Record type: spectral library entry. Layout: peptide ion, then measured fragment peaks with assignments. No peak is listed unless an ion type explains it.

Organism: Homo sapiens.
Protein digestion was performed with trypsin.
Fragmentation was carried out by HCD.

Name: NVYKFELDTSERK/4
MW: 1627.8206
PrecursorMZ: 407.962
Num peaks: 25
147.1125 19 y(1)
186.1234 90 a(2)
214.1185 15 b(2)
249.1226 30 int(FE-CO)
260.1480 17 y(4)^2
277.1177 40 int(FE)
292.1646 18 int(YK)
303.2132 24 y(2)
310.6711 84 y(5)^2
368.1845 73 y(6)^2
391.1941 20 b(6)^2
418.2224 30 y(10)^3
424.7267 52 y(7)^2
432.2566 34 y(3)
472.5766 50 y(11)^3
480.2424 40 y(8)-H2O^2
489.2473 17 y(8)^2
519.2883 100 y(4)
562.7820 95 y(9)^2
620.3358 78 y(5)
626.8297 39 y(10)^2
735.3619 75 y(6)
848.4465 49 y(7)
977.4897 16 y(8)
1124.5548 16 y(9)
Probability correct: 99%